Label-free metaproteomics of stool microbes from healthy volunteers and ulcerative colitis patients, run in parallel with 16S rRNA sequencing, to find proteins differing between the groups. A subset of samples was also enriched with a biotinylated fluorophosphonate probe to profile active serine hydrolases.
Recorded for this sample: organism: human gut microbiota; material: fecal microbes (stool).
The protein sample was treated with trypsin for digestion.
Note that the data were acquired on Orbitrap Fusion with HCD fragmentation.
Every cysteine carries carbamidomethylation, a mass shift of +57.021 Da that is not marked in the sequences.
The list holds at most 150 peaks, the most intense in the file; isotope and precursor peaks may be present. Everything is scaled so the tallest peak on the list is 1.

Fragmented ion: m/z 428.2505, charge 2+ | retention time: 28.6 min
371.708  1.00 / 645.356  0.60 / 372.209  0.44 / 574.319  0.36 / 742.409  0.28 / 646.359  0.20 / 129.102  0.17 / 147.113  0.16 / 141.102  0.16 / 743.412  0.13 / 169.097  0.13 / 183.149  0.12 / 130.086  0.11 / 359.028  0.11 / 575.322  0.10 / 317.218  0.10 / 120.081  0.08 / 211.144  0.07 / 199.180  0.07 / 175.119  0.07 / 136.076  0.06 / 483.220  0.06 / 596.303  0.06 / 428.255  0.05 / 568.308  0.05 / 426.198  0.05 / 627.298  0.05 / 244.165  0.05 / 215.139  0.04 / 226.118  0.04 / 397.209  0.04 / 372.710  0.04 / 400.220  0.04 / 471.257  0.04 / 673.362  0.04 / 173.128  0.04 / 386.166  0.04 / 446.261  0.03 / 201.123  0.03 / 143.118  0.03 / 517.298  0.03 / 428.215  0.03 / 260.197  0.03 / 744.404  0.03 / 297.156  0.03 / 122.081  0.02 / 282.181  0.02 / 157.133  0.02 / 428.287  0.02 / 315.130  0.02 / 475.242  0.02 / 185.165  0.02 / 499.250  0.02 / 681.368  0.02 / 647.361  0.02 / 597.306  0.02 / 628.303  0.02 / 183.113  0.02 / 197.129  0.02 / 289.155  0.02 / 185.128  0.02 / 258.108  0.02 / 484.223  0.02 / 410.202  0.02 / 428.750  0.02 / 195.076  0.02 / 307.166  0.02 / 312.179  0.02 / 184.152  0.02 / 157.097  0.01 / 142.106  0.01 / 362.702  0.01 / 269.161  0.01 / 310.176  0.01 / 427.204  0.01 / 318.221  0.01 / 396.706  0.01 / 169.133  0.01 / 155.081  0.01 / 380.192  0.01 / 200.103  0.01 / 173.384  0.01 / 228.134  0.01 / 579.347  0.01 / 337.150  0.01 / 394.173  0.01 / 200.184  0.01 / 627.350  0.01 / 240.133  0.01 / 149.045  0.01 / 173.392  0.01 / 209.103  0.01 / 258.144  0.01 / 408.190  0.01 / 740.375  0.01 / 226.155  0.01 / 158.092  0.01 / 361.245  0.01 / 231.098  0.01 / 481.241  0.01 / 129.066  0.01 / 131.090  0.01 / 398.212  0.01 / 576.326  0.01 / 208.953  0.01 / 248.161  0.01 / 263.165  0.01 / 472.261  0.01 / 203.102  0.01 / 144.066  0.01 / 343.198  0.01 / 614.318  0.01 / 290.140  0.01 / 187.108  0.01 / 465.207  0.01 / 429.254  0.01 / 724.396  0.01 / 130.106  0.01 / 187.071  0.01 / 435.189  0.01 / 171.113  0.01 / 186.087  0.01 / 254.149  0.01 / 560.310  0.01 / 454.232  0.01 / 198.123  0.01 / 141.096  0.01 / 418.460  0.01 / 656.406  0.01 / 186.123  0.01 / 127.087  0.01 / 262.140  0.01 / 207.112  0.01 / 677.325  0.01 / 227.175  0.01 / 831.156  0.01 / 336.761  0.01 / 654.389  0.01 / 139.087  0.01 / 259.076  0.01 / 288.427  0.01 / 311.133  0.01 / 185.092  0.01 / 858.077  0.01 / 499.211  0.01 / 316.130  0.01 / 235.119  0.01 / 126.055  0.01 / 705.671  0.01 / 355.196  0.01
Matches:
  LPAGAEGIK 0.99
Chemical formula: C38H66N10O12 | Precursor mass error: +0.3 ppm | Backbone bonds with an ion: 8 of 8 | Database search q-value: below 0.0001 | Precursor neutral mass: 854.486 Da
Peaks accounted for: 371.71 -> y8^2+; 645.36 -> y7; 372.21 -> y8^2+ 13C; 574.32 -> y6; 742.41 -> y8; 646.36 -> y7 13C; 129.10 -> y1-18; 147.11 -> y1; 141.10 -> int. PA-28; 743.41 -> y8 13C; 169.10 -> int. PA; 183.15 -> a2; 130.09 -> y1-17; 575.32 -> y6 13C; 317.22 -> y3; 211.14 -> b2; 483.22 -> int. PAGAEG; 596.30 -> b7; 568.31 -> a7; 426.20 -> int. PAGAE; 226.12 -> int. PAG; 372.71 -> y8^2+ 13C2; 446.26 -> y4; 143.12 -> int. GI-28; 517.30 -> y5; 260.20 -> y2; 297.16 -> int. PAGA; 282.18 -> b3; 315.13 -> int. GAEG; 647.36 -> y7 13C2; 597.31 -> b7 13C; 258.11 -> int. GAE; 484.22 -> int. PAGAEG 13C; 184.15 -> a2 13C; 142.11 -> int. PA-28 13C; 362.70 -> y8-18^2+; 427.20 -> int. PAGAE 13C; 318.22 -> y3 13C; 200.10 -> int. AGA; 627.35 -> y7-18; 129.07 -> int. AG; 131.09 -> y1-17 13C; 576.33 -> y6 13C2; 724.40 -> y8-18; 130.11 -> y1-18 13C; 187.07 -> int. EG; 171.11 -> int. GI; 316.13 -> int. GAEG 13C